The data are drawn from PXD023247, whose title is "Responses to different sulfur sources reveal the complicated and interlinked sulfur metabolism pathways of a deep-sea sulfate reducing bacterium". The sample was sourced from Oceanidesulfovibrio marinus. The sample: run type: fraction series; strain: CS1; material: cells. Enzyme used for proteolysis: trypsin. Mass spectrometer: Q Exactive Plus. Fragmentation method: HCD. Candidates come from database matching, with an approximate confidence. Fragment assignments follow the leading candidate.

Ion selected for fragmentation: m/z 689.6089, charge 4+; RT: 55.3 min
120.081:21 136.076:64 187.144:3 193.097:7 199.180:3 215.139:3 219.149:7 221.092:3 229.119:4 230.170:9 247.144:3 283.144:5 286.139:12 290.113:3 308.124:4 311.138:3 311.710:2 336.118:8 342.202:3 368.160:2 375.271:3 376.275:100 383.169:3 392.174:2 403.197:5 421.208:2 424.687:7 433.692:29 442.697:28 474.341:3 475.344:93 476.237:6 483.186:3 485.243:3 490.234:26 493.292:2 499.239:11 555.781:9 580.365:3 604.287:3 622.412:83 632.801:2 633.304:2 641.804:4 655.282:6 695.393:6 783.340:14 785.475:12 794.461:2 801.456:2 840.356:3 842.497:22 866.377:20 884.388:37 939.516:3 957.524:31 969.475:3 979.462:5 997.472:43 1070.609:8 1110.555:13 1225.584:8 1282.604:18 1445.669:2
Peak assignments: 376.275 y1; 580.365 y3; 695.393 y4; 794.461 y5; 801.456 b5; 969.475 y16-NH3++; 120.081 imm. F; 230.170 whole tag
Proposed sequence: (tmt)-EILESIAALNDC(cam)SC(cam)GVVDGFK(tmt)
Confidence: very likely
Modified residues: a TMT 6/10/11-plex tag on the N-terminus, carbamidomethylation on C12, carbamidomethylation on C14 and a TMT 6/10/11-plex tag on K21 | Molecular formula: C113[13C]8H197N27[15N]2O39S2 | Precursor mass error: +3.3 ppm | Share of listed intensity explained: 17% | Protein: OmpA-like domain-containing protein (DQK91_12675, A0A6P1ZG84) | Protein positions: 184-204 | Taxon: Oceanidesulfovibrio marinus